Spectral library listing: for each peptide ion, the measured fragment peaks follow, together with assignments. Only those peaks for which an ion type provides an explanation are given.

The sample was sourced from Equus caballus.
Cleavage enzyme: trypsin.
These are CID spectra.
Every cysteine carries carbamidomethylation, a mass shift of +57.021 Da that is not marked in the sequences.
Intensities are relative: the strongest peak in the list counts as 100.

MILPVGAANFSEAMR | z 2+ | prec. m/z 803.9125
* 70.065/19 <imm. P>
* 72.081/13 <imm. V>
* 86.096/30 <imm. L/I>
* 104.053/7 <imm. M>
* 211.144/5 <int LP>
* 217.138/51 <a2>
* 245.132/79 <b2>
* 325.184/7 <int PVGA>
* 358.217/17 <b3>
* 377.193/5 <y3>
* 554.333/5 <b5>
* 593.265/15 <y5>
* 625.302/100 <y12++>
* 681.845/30 <y13++>
* 753.429/6 <b8>
* 1053.474/8 <y10>
* 1152.538/13 <y11>
* 1249.594/37 <y12>
P(correct): 0.99